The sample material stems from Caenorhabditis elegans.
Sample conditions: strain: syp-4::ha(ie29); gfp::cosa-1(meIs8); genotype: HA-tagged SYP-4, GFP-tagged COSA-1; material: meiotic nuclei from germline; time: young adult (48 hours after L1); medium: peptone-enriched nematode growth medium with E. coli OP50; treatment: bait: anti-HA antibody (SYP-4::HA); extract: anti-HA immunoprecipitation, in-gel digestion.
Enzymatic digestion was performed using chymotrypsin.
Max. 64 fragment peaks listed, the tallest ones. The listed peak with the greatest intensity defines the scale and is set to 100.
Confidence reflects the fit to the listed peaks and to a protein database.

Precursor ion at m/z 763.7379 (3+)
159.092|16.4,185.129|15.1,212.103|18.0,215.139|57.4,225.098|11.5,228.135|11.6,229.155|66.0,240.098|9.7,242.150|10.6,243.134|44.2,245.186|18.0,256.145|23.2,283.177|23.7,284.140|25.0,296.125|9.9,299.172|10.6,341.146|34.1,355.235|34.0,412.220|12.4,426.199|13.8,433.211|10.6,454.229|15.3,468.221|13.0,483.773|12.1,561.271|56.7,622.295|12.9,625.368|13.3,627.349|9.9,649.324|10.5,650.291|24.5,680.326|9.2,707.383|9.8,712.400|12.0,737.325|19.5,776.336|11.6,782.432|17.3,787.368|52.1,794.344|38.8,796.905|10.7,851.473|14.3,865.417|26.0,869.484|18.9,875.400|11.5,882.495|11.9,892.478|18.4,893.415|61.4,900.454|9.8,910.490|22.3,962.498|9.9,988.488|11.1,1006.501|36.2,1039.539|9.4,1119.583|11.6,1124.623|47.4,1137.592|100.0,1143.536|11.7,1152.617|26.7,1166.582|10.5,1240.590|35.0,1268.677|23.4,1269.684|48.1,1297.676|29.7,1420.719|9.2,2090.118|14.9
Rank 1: LEQGKAKNPWPNVDSHSGVLL [very likely, 90%]
PTMs: none
Mass error: +0.2 ppm
Bond coverage: 8 of 20
Protein: Probable citrate synthase, mitochondrial (cts-1, P34575)
Measured neutral mass: 2288.192 Da
Assigned peaks: 159.092: W immonium; 215.139: a2; 243.134: b2; 245.186: y2; 426.199: int PNVD; 483.773: b9++; 625.368: y6; 627.349: b6; 650.291: int PNVDSH; 712.400: y7; 851.473: b8-H2O; 869.484: b8; 1119.583: y11-H2O; 1124.623: a10; 1137.592: y11; 1152.617: b10; 1420.719: y13